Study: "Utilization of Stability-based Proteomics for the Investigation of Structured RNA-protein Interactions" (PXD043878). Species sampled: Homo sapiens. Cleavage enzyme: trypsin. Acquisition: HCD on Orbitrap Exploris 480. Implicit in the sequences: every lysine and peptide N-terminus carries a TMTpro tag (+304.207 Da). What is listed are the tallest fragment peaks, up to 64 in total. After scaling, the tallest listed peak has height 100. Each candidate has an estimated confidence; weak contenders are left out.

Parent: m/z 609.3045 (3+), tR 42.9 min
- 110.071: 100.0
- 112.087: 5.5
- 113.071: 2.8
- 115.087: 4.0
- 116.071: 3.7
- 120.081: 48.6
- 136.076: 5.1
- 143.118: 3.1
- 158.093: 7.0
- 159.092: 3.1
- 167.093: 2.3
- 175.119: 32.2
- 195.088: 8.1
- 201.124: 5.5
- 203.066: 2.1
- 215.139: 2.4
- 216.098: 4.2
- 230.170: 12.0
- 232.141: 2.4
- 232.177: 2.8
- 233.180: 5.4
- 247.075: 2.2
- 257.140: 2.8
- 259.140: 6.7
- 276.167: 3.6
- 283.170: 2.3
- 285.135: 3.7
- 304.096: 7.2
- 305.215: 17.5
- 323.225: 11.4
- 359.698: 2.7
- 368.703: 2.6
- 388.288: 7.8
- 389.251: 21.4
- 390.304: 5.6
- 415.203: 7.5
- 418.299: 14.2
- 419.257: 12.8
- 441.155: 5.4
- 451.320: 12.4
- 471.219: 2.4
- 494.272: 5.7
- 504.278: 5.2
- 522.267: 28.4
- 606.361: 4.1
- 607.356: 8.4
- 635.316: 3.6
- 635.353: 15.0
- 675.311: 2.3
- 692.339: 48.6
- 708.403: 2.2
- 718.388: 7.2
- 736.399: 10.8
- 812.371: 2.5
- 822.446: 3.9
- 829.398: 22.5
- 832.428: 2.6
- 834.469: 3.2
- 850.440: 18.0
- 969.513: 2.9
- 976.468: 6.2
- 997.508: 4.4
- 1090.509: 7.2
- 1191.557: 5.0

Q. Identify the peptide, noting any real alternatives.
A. NCLTNFHGMDLTR (0.99)

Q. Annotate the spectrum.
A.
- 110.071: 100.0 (immonium H)
- 112.087: 5.5 (immonium R-NH3)
- 113.071: 2.8 (unknown)
- 115.087: 4.0 (unknown)
- 116.071: 3.7 (unknown)
- 120.081: 48.6 (immonium F)
- 136.076: 5.1 (unknown)
- 143.118: 3.1 (unknown)
- 158.093: 7.0 (y1-NH3)
- 159.092: 3.1 (unknown)
- 167.093: 2.3 (int. HG-CO)
- 175.119: 32.2 (y1)
- 195.088: 8.1 (int. HG)
- 201.124: 5.5 (unknown)
- 203.066: 2.1 (unknown)
- 215.139: 2.4 (int. LT)
- 216.098: 4.2 (int. TN)
- 230.170: 12.0 (unknown)
- 232.141: 2.4 (unknown)
- 232.177: 2.8 (unknown)
- 233.180: 5.4 (unknown)
- 247.075: 2.2 (int. MD)
- 257.140: 2.8 (int. FH-CO)
- 259.140: 6.7 (y2-NH3)
- 276.167: 3.6 (y2)
- 283.170: 2.3 (unknown)
- 285.135: 3.7 (int. FH)
- 304.096: 7.2 (int. GMD)
- 305.215: 17.5 (tag ion)
- 323.225: 11.4 (unknown)
- 359.698: 2.7 (unknown)
- 368.703: 2.6 (unknown)
- 388.288: 7.8 (unknown)
- 389.251: 21.4 (y3)
- 390.304: 5.6 (unknown)
- 415.203: 7.5 (y7++)
- 418.299: 14.2 (unknown)
- 419.257: 12.8 (b1)
- 441.155: 5.4 (int. HGMD)
- 451.320: 12.4 (unknown)
- 471.219: 2.4 (unknown)
- 494.272: 5.7 (a2)
- 504.278: 5.2 (y4)
- 522.267: 28.4 (b2)
- 606.361: 4.1 (unknown)
- 607.356: 8.4 (a3)
- 635.316: 3.6 (y5)
- 635.353: 15.0 (b3)
- 675.311: 2.3 (y6-NH3)
- 692.339: 48.6 (y6)
- 708.403: 2.2 (a4)
- 718.388: 7.2 (b4-H2O)
- 736.399: 10.8 (b4)
- 812.371: 2.5 (y7-NH3)
- 822.446: 3.9 (a5)
- 829.398: 22.5 (y7)
- 832.428: 2.6 (b5-H2O)
- 834.469: 3.2 (unknown)
- 850.440: 18.0 (b5)
- 969.513: 2.9 (a6)
- 976.468: 6.2 (y8)
- 997.508: 4.4 (b6)
- 1090.509: 7.2 (y9)
- 1191.557: 5.0 (y10)